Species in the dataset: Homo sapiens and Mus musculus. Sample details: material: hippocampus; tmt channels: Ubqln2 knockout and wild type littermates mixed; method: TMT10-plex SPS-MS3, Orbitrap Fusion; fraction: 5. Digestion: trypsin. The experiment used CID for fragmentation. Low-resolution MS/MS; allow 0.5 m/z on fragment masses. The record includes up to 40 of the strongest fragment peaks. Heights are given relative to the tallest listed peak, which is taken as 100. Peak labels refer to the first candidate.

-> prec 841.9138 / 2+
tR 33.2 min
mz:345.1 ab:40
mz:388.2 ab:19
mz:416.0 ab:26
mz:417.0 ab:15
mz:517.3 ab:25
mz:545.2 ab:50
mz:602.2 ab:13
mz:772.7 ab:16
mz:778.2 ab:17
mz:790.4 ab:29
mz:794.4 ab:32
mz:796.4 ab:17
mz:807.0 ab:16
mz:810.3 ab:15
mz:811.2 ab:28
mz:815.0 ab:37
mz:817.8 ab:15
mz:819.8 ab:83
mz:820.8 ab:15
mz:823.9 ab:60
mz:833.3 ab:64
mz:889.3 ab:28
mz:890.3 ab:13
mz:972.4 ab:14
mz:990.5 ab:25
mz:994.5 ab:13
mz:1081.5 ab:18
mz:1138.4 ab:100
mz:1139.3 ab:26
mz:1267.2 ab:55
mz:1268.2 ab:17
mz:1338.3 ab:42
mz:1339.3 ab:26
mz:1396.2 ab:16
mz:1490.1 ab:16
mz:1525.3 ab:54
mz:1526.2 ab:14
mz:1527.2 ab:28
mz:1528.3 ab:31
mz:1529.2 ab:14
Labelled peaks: 794.4 = y7+, 994.5 = y9+, 1081.5 = y10+, 1138.4 = y11+, 1267.2 = y12+, 1338.3 = y13+, 345.1 = b1+, 416.0 = b2+, 545.2 = b3+, 602.2 = b4+, 790.4 = b6+, 889.3 = b7+, 990.5 = b8+, 972.4 = b8-H2O+, 388.2 = a2+, 517.3 = a3+, 890.3 = b7+ isotope, 1139.3 = y11+ isotope, 1268.2 = y12+ isotope, 1339.3 = y13+ isotope
Best match: (+229.16)-N(+0.98)AEGSTVTC(+57.02)TGSIR
Confidence in the match: very high, 99%
Also possible: none in contention
PTMs: a TMT 6/10/11-plex tag on the N-terminus, deamidation on N1 and carbamidomethylation on C9 | Formula: C64[13C]4H116N19[15N]O27S | Theoretical neutral mass: 1681.8144 Da | Precursor error: -0.8 ppm | Matched intensity: 52% | Bonds covered: 8 of 13 | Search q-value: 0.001 | Protein: Phospholipid phosphatase-related protein type 4 (Plppr4, Q7TME0) | Protein positions: 597-610 | Protein's organism: Mus musculus | Measured neutral mass: 1681.813 Da | Residues whose order the peaks leave open: C9-R14